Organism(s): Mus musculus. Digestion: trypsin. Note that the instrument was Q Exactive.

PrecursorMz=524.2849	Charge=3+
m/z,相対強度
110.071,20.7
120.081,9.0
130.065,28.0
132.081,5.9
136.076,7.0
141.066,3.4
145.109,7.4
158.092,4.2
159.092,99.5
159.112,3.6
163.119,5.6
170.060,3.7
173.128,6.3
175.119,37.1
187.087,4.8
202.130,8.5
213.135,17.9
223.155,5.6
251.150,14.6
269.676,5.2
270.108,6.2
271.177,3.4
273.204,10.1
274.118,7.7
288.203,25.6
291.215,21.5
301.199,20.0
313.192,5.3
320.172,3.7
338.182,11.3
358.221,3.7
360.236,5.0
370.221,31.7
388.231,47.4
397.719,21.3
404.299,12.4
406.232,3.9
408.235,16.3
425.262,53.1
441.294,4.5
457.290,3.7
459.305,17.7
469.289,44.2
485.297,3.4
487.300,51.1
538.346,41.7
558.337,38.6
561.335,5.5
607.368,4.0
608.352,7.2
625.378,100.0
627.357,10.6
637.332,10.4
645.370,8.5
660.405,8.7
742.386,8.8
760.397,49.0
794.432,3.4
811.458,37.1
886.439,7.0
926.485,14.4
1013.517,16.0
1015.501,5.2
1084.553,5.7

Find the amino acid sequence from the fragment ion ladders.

From precursor m/z 524.2849 and charge 3+, the neutral mass comes to 1569.833 Da.

y series, read from the C-terminus, beginning at water plus a proton (19.018):
y1 175.119: +156.101 = R
y2 288.203: +113.084 = L/I
y3 425.262: +137.059 = H
y4 538.346: +113.084 = L/I
y5 625.378: +87.032 = S
y6 811.458: +186.080 = W
y7 926.485: +115.027 = D
y8 1013.517: +87.032 = S
y9 1084.553: +71.036 = A
How far from the last y ion to MH+? 486.29 = possibly R + W, after taking off the terminal +144.10

From a start of one proton (1.007), the b ions read from the N-terminal end:
b1 202.130: +201.123 = G with the terminal +144.10
b2 301.199: +99.069 = V
b3 388.231: +87.032 = S
b4 487.300: +99.069 = V
b5 558.337: +71.037 = A
b6 645.370: +87.033 = S
b7 760.397: +115.027 = D

This spectrum was matched to (itraq4)-GVSVASDWSIHLR, which has a computed mass of 1569.839 Da. The ladders do not distinguish L from I.

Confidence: 0.99
Fragment ions: {"110.07": "immonium H", "145.11": "cleaved tag", "158.09": "y1-NH3", "159.09": "immonium W", "175.12": "y1", "202.13": "b1", "213.14": "y3++", "223.16": "int IH-CO", "251.15": "int IH", "269.68": "y4++", "271.18": "y2-NH3", "273.20": "a2", "274.12": "int WS", "288.20": "y2", "301.20": "b2", "313.19": "y5++", "320.17": "int SIH-H2O", "338.18": "int SIH", "360.24": "a3", "370.22": "b3-H2O", "388.23": "b3", "397.72": "y6-NH3++", "406.23": "y6++", "408.24": "y3-NH3", "425.26": "y3", "459.31": "a4", "469.29": "b4-H2O", "487.30": "b4", "538.35": "y4", "558.34": "b5", "607.37": "y5-H2O", "608.35": "y5-NH3", "625.38": "y5", "627.36": "b6-H2O", "645.37": "b6", "742.39": "b7-H2O", "760.40": "b7", "794.43": "y6-NH3", "811.46": "y6", "926.49": "y7", "1013.52": "y8", "1015.50": "b9-H2O", "1084.55": "y9"}